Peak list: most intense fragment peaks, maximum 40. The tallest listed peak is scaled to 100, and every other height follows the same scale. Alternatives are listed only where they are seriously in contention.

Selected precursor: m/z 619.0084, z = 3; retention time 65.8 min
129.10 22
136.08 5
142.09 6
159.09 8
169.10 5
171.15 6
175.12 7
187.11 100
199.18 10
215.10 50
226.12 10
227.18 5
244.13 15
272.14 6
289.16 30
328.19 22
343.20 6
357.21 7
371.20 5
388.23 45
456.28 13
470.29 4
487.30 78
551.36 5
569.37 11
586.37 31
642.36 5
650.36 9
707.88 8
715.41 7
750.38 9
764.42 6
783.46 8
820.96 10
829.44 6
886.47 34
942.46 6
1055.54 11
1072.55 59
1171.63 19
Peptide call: DVILDKVWGNEVVVGGR [0.99]
Formula: C83H135N23O25; Theoretical neutral mass: 1853.9999 Da; Error: +1.8 ppm; Matched intensity: 83%; Bond coverage: 13 of 16
Annotation: immonium W (159.09), y1 (175.12), a2 (187.11), internal IL-28 (199.18), b2 (215.10), internal IL (227.18), internal DK (244.13), y3-17 (272.14), y3 (289.16), b3 (328.19), internal LDK (357.21), y4-17 (371.20), y4 (388.23), internal LDKV (456.28), y5 (487.30), y6 (586.37), y12(2+) (650.36), y13(2+) (707.88), y7 (715.41), y14(2+) (764.42), b7 (783.46), y15(2+) (820.96), y9 (886.47), y10 (1072.55), y11 (1171.63)

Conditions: In terms of species, the sample is from Maribacter sp. MAR_2009_72. Conditions of this sample: strain: MAR_2009_72 (DSM 29384); material: cells; medium: HaHa_100V with 0.3 g/L casamino acids; treatment: galactose; dose: 2 g/L; time: harvest at OD600 0.25. Proteolysis: trypsin. MS instrument: Q Exactive HF | fragmentation: HCD.